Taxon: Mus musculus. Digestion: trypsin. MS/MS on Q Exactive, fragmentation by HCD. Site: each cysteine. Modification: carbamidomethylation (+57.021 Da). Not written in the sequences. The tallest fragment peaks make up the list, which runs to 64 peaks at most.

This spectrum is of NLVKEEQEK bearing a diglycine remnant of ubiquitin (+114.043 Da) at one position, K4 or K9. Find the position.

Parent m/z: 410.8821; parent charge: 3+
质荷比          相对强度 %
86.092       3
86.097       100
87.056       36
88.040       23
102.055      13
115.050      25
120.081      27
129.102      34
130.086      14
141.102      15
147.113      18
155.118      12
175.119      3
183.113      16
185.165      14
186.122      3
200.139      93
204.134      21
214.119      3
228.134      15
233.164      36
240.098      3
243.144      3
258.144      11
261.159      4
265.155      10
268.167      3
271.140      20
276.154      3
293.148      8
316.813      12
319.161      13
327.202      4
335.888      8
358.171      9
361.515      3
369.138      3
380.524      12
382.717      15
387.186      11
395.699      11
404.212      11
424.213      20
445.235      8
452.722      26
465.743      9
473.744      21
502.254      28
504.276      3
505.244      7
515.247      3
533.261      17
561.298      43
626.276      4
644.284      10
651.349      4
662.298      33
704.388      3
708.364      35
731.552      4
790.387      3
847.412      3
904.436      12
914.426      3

The modification sits at K4, so the peptide is NLVK[+114.0429]EEQEK. Putting the modification on K4 matches y1 at 147.113, y4 at 533.261 and y5 at 662.298; putting it on K9 does not.

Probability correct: 0.99
Interpreted peaks: imm(L/I) = 86.097, a2 = 200.139, a1 = 87.056, y1-H2O = 129.102, y5 = 662.298, y7++ = 502.254, y6++ = 452.722, y1 = 147.113, y4 = 533.261, b2 = 228.134, y1-NH3 = 130.086, imm(E) = 102.055, y6 = 904.436, y3-NH3 = 387.186, y2-H2O = 258.144, y3 = 404.212, y5-H2O = 644.284, b3 = 327.202, y4-H2O = 515.247, y2 = 276.154